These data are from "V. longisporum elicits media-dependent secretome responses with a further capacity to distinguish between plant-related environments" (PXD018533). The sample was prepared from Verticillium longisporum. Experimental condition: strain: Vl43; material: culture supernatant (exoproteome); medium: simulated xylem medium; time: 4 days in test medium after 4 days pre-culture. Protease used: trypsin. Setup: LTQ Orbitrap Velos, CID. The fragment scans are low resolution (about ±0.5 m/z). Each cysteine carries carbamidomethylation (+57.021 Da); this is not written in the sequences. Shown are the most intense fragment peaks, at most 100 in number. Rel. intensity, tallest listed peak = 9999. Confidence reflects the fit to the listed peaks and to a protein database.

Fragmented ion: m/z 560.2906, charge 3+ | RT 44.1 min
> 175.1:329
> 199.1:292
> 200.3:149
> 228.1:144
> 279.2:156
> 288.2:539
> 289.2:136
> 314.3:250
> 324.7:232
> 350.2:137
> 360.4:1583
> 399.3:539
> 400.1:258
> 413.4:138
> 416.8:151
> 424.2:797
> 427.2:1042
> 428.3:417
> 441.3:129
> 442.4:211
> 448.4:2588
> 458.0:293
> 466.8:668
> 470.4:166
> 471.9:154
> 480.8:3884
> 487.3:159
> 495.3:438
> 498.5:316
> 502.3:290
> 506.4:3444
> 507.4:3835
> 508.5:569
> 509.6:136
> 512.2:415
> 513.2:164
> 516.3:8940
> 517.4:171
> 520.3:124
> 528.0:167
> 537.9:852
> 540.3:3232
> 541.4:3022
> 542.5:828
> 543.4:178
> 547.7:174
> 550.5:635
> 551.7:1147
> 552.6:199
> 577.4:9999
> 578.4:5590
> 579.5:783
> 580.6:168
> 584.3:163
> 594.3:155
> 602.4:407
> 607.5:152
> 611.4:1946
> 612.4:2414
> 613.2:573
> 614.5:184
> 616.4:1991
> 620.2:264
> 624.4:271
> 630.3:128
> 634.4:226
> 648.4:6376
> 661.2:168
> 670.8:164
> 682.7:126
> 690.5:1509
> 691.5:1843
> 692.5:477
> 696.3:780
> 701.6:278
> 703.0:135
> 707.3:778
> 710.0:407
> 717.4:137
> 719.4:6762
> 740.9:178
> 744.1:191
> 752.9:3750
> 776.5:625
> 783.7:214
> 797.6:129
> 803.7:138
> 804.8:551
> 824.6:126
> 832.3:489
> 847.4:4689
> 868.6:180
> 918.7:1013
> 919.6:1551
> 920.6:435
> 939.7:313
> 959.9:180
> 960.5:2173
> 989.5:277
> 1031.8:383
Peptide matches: {"RLEVYDAIAAECLR": 0.99}
Modifications: only the fixed ones
Elemental formula: C72H119N21O23S
Calculated mass: 1677.8508 Da
Intensity explained: 56%
Backbone bonds with an ion: 10 of 13
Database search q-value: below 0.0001
Stretches of unproven order: R1-E3, Y5-D6
Annotated peaks: 175.1 is y1 +R, 288.2 is y2 +L, 448.4 is y3 +C, 577.4 is y4 +E, 648.4 is y5 +A, 719.4 is y6 +A, 360.4 is y6²⁺, 399.3 is b3 +RLE, 498.5 is b4 +V, 776.5 is b6 +YD, 847.4 is b7 +A, 960.5 is b8 +I, 480.8 is b8²⁺, 1031.8 is b9 +A, 516.3 is b9²⁺, 551.7 is b10²⁺ +A, 616.4 is b11²⁺ +E, 752.9 is b13²⁺ +CL, 507.4 is b9-H2O²⁺